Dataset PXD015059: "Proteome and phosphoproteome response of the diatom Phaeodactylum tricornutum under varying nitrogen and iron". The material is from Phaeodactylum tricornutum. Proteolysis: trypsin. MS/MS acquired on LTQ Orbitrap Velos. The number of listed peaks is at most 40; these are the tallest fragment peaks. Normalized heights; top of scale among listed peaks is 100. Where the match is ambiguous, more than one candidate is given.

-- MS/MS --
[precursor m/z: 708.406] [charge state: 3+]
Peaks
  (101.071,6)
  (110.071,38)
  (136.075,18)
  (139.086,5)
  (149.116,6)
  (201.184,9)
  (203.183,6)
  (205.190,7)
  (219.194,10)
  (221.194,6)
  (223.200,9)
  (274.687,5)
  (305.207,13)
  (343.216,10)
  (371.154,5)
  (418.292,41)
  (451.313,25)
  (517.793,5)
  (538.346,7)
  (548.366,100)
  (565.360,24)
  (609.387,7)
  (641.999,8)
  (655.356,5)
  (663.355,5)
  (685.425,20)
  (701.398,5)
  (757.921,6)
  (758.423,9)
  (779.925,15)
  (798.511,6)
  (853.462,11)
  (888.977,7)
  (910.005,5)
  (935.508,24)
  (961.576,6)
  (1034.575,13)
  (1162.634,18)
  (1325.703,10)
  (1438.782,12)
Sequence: [+304.2054]-IFPSGEVQYLHPK[+304.2054] (99%)
PTMs: an iTRAQ 8-plex tag on the N-terminus and an iTRAQ 8-plex tag on K13
Formula: C86[13C]14H155N23[15N]2O25
Matched intensity: 75%
Bonds covered: 9 of 12
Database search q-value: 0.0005
Protein match: Photosystem I reaction center subunit II (psaD, A0A6B9XSC4)
Location: 86-98
Labelled peaks: 451.313 [y1], 548.366 [y2], 274.687 [y2++], 685.425 [y3], 343.216 [y3++], 798.511 [y4], 961.576 [y5], 779.925 [y11++], 853.462 [y12++], 418.292 [b1], 565.360 [b2], 935.508 [b6], 1034.575 [b7], 1162.634 [b8], 1325.703 [b9], 1438.782 [b10], 371.154 [internal-PSGE], 101.071 [immonium Q], 110.071 [immonium H], 136.075 [immonium Y]